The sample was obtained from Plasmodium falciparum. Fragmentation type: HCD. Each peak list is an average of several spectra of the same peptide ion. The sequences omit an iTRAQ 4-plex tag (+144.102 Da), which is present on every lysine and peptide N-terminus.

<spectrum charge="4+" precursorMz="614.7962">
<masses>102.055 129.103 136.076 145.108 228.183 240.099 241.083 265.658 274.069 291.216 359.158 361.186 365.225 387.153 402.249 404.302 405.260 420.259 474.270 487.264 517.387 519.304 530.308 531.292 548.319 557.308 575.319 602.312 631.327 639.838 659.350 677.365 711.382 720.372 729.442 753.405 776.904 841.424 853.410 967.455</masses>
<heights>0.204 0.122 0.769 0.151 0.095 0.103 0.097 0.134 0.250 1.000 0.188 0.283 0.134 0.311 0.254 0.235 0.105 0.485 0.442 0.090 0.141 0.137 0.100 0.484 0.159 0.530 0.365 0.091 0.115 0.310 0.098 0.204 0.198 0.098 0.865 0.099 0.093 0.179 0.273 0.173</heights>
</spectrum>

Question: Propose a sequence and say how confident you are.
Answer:
1. SELTYDNLKS[+79.9663]MEEQEK - very strong

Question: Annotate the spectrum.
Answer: 291.216 -> y1 | 420.259 -> y2 | 548.319 -> y3 | 677.365 -> y4 | 361.186 -> b2 | 474.270 -> b3 | 575.319 -> b4 | 853.410 -> b6 | 967.455 -> b7 | 402.249 -> y2-H2O | 530.308 -> y3-H2O | 531.292 -> y3-NH3 | 265.658 -> y3-H2O^2 | 659.350 -> y4-H2O | 639.838 -> y8-H3PO4^2 | 753.405 -> y10-H3PO4^2 | 557.308 -> b4-H2O | 720.372 -> b5-H2O | 711.382 -> b10-H3PO4^2 | 776.904 -> b11-H3PO4^2 | 841.424 -> b12-H3PO4^2 | 387.153 -> int EEQ | 102.055 -> Imm-E | 136.076 -> Imm-Y | 145.108 -> cleaved tag